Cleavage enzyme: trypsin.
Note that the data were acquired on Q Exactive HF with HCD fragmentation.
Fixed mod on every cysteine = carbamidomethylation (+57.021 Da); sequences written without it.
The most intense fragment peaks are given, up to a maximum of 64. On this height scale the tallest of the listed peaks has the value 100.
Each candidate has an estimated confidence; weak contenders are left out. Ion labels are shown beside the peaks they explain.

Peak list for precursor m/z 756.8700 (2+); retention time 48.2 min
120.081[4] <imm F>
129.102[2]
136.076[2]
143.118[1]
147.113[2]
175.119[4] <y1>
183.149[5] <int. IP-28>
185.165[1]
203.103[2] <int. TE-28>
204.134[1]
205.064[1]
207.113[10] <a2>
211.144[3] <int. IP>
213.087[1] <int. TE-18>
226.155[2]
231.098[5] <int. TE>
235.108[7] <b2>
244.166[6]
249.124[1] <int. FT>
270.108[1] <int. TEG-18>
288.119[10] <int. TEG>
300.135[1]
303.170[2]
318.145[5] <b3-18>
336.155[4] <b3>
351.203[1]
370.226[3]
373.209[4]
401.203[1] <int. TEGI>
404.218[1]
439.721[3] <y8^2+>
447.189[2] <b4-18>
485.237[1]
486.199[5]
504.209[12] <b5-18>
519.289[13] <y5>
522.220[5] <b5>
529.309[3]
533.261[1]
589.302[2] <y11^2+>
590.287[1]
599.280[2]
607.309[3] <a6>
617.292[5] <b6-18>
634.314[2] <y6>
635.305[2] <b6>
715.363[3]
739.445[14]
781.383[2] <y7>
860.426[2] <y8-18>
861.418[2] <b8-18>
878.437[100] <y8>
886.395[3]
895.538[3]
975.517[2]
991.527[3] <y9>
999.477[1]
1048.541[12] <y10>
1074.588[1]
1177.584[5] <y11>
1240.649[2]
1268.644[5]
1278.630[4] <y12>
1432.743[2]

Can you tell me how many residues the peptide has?
It contains 14 residues.

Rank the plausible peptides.
SFTEGIPFDGSSIR (99%)

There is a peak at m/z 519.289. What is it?
For m/z 519.289, the assignment is y5: the last 5 residues (GSSIR), charge 1+.